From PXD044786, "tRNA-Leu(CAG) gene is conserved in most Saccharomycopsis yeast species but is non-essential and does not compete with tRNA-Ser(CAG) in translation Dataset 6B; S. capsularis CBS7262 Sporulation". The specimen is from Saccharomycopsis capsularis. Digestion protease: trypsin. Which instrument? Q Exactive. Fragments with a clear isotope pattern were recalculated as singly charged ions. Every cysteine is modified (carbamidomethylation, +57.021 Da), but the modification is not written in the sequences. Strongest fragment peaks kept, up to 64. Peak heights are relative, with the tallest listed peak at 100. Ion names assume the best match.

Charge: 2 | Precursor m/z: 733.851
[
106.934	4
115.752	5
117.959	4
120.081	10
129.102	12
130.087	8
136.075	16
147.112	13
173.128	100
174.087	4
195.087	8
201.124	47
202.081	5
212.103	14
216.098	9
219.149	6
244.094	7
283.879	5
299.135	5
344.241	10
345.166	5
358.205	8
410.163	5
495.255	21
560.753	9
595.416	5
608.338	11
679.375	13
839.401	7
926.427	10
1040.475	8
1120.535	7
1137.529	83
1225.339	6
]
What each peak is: 129.102 y1-H2O; 130.087 y1-NH3; 136.075 Y immonium; 147.112 y1; 173.128 a2; 174.087 NS-CO internal; 201.124 b2; 202.081 NS internal; 212.103 PN internal; 299.135 PNS internal; 495.255 y5; 560.753 y11-NH3^2; 608.338 y6; 679.375 y7; 839.401 y8; 926.427 y9; 1040.475 y10; 1137.529 y11
Suggested sequence: SLEPNSCALGGAYK (99%)
Chemical formula: C62H99N17O22S; Monoisotopic mass: 1465.6871 Da; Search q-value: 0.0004; From protein: Xylulose kinase (DASC09_047800, A0AAV5QSA3); Residues: 507-520; Order not fixed by the main ion series: S1-L2, G10-Y13